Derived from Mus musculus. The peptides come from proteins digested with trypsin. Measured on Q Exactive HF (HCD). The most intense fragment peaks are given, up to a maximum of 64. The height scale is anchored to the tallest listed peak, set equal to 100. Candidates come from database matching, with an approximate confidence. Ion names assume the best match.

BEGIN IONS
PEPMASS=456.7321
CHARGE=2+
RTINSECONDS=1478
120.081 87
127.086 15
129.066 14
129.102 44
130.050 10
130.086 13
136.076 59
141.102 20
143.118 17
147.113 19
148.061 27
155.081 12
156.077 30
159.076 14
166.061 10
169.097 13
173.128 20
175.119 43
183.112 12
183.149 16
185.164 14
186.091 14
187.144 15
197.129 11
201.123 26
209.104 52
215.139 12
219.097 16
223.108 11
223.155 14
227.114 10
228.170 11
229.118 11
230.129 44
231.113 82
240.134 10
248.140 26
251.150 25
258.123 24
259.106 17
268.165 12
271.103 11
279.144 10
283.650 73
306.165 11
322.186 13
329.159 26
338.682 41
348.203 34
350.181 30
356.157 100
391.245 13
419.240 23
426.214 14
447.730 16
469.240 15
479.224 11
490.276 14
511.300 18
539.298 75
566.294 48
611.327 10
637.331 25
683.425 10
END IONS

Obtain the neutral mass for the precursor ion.
It is 911.450 Da, since (m/z − 1.00728) × 2 gives that value.

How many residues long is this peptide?
8 residues.

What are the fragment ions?
ion	m/z
imm(F)	120.08
y1-H2O	130.05
int AP-CO	141.10
y1	148.06
int AP	169.10
int HA	209.10
y2	219.10
int IH-CO	223.16
a2	248.14
int IH	251.15
b2-H2O	258.12
b2-NH3	259.11
y5²⁺	283.65
int IHA	322.19
b3-H2O	329.16
b6-H2O²⁺	338.68
int PIH	348.20
y3	356.16
int APIH	419.24
b4-H2O	426.21
precursor-H2O²⁺	447.73
y4	469.24
b5-H2O	539.30
y5	566.29
y6	637.33

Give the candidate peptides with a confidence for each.
QFAPIHAE
Conf.: 0.99

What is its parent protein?
ATP synthase F(1) complex catalytic subunit beta, mitochondrial (Atp5f1b, P56480), residues 162 to 169.